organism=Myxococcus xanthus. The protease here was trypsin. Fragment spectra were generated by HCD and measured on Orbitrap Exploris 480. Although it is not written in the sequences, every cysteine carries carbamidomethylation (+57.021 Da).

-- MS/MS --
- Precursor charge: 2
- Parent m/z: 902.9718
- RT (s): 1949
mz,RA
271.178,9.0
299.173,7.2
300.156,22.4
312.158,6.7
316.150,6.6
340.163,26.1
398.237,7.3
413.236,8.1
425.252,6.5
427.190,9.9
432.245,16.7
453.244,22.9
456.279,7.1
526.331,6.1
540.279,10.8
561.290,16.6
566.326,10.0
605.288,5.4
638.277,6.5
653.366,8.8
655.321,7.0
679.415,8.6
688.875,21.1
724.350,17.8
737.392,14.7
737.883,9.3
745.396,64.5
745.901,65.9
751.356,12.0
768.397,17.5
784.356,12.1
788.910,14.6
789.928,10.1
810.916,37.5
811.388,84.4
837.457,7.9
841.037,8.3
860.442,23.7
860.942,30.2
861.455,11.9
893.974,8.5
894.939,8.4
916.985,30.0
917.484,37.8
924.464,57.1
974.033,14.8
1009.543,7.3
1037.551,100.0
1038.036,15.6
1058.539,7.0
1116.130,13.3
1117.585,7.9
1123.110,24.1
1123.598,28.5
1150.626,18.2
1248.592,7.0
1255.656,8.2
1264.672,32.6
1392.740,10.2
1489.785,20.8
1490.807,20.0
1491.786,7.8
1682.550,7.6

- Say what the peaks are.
  y4 432.245, y5 561.290, y6 724.350, y7 811.388, y8 924.464, y9 1037.551, y10 1150.626, y11 1264.672, y12 1392.740, y13 1489.785, y13^2+ 745.396, y14^2+ 788.910, b3 316.150, b7 768.397, b6-NH3 638.277, b7-NH3 751.356, p-H2O^2+ 893.974, internal-PQN 340.163, internal-SPQN 427.190, internal-PQNI 453.244, internal-PQNIL 566.326, internal-PQNILI 679.415, y13^2+ iso1 745.901

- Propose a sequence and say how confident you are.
  1. DISPQNILISYEGEVK, 99%

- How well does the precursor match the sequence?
  Calc. m/z 902.9700, error +2.0 ppm.

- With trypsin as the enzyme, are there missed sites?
  Zero missed sites.

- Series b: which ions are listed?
  b3 and b7.

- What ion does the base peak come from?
  m/z 1037.551 = y9; the last 9 residues (LISYEGEVK), charge 1+.